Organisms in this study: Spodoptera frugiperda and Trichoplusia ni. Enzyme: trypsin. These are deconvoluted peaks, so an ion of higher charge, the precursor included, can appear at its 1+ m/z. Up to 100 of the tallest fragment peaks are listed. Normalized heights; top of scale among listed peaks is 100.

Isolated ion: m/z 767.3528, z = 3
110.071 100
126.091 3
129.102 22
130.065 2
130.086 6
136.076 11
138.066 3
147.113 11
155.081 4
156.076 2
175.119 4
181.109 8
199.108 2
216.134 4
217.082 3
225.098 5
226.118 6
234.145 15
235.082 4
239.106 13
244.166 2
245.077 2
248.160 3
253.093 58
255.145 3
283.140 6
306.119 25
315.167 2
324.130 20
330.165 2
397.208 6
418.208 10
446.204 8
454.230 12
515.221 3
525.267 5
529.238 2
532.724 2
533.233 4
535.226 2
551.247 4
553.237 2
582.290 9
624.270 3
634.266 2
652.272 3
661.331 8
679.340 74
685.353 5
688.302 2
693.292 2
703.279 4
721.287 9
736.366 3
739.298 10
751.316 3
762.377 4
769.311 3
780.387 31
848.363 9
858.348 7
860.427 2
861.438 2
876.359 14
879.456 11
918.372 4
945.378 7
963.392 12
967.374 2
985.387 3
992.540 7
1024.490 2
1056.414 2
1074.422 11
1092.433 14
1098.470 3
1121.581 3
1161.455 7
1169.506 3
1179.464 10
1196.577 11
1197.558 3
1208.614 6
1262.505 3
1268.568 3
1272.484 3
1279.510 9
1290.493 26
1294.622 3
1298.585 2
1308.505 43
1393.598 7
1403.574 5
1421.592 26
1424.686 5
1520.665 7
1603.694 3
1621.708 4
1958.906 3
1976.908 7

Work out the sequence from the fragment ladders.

Precursor m/z 767.3528 at 3+ works out to 2299.037 Da neutral mass.

In the y series, reading runs from the C-terminus and begins at water plus a proton (19.018):
y1 147.113: +128.095 = K
y2 234.145: +87.032 = S
y3 397.208: +163.063 = Y
y4 454.230: +57.022 = G
y5 525.267: +71.037 = A
y6 582.290: +57.023 = G
y7 679.340: +97.050 = P
y8 780.387: +101.047 = T
y9 879.456: +99.069 = V
y10 992.540: +113.084 = L/I
y11 1121.581: +129.041 = E
y12 1208.614: +87.033 = S
y14 1424.686: +216.072 = a gap, perhaps D + T, or E + S
y 1976.908: +552.222 = a gap, left open
Remaining mass between the last y ion and MH+: 323.14 = a gap, perhaps H + W

Starting from a proton (1.007), the b series reads from the N-terminus:
b2 253.093: +252.086 = a gap, perhaps D + H
b3 324.130: +71.037 = A
b 652.272: +328.142 = a gap, left open
b 739.298: +87.026 = S
b 876.359: +137.061 = H
b 963.392: +87.033 = S
b 1092.433: +129.041 = E
b 1179.464: +87.031 = S
b 1308.505: +129.041 = E
b 1421.592: +113.087 = L/I
b 1520.665: +99.073 = V
b 1621.708: +101.043 = T

From these steps alone: <gap 252.086>A<gap 328.142>SHSESELVTPGAGYSK. Mass does not tell L from I, so L stands for either.

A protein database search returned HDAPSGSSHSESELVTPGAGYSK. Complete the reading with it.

Gap 252.086 -> HD (252.086)
Gap 328.142 -> PSGS (328.138)
The peptide's calculated mass is 2299.035 Da.

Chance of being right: 0.99
Fragment annotation: 110.071 (immonium H), 129.102 (y1-H2O), 130.086 (y1-NH3), 136.076 (immonium Y), 147.113 (y1), 155.081 (internal PG), 199.108 (y3^2+), 216.134 (y2-H2O), 217.082 (internal SE), 225.098 (a2), 226.118 (internal PGA), 234.145 (y2), 235.082 (b2-H2O), 253.093 (b2), 283.140 (internal PGAG), 306.119 (b3-H2O), 324.130 (b3), 330.165 (internal SEL), 397.208 (y3), 446.204 (internal PGAGY), 454.230 (y4), 525.267 (y5), 533.233 (internal PGAGYS), 553.237 (internal PSGSSH), 582.290 (y6), 624.270 (a7), 652.272 (b7), 661.331 (y7-H2O), 679.340 (y7), 721.287 (b8-H2O), 739.298 (b8), 762.377 (y8-H2O), 780.387 (y8), 848.363 (a9), 858.348 (b9-H2O), 861.438 (y9-H2O), 876.359 (b9), 879.456 (y9), 945.378 (b10-H2O), 963.392 (b10), 992.540 (y10), 1024.490 (y21^2+), 1074.422 (b11-H2O), 1092.433 (b11), 1121.581 (y11), 1161.455 (b12-H2O), 1179.464 (b12), 1208.614 (y12), 1290.493 (b13-H2O), 1308.505 (b13), 1393.598 (a14), 1403.574 (b14-H2O), 1421.592 (b14), 1424.686 (y14), 1520.665 (b15), 1603.694 (b16-H2O), 1621.708 (b16), 1958.906 (y20-H2O), 1976.908 (y20)